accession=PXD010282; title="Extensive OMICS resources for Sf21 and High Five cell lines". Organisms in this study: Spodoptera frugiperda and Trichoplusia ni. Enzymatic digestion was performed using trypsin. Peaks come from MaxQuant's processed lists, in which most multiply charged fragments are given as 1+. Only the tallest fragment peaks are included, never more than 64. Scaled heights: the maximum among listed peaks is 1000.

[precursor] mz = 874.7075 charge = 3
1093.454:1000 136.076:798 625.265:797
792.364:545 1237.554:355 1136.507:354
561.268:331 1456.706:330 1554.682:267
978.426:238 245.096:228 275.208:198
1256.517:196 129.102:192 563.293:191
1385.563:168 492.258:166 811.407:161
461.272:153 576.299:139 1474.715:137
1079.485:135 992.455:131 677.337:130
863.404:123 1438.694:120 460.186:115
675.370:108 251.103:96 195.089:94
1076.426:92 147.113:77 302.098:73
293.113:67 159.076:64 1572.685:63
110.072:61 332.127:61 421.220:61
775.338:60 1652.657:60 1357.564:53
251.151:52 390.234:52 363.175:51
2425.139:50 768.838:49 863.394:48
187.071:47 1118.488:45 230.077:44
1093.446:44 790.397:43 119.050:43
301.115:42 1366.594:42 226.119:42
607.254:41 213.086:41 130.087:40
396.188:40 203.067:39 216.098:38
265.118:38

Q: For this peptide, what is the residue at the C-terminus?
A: Lysine [K].

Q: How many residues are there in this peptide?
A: 24 amino acid residues.

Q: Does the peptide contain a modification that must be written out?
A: No modifications to list.

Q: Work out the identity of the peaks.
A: 147.11 y1, 275.21 y2, 390.23 y3, 461.27 y4, 576.30 y5, 675.37 y6, 790.40 y7, 992.46 y9, 1079.49 y10, 1136.51 y11, 1237.55 y12, 1366.59 y13, 421.22 b3, 492.26 b4, 563.29 b5, 677.34 b6, 792.36 b7, 863.40 b8, 978.43 b9, 1093.45 b10, 1256.52 b11, 1385.56 b12, 129.10 y1-H2O, 130.09 y1-NH3, 1118.49 y11-H2O, 775.34 b7-NH3, 1076.43 b10-NH3, 1357.56 a12, 159.08 int TG, 187.07 int DA, 203.07 int SD, 230.08 int ND, 265.12 int TY, 293.11 int YE, 301.12 int AND, 302.10 int DAD, 136.08 imm. Y

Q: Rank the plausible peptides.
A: RTYAANDADDYETGSDSDVDADKK (confidence 99%)

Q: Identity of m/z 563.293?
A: The ion at m/z 563.293 is b5, corresponding to the first 5 residues (RTYAA), charge 1+.

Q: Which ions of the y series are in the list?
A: y1, y2, y3, y4, y5, y6, y7, y9, y10, y11, y12 and y13.

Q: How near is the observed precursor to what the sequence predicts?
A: The m/z should be 874.7073 in theory, so the error is +0.2 ppm.

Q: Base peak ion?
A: The identity of the m/z 1093.454 peak is b10: the first 10 residues (RTYAANDADD), charge 1+.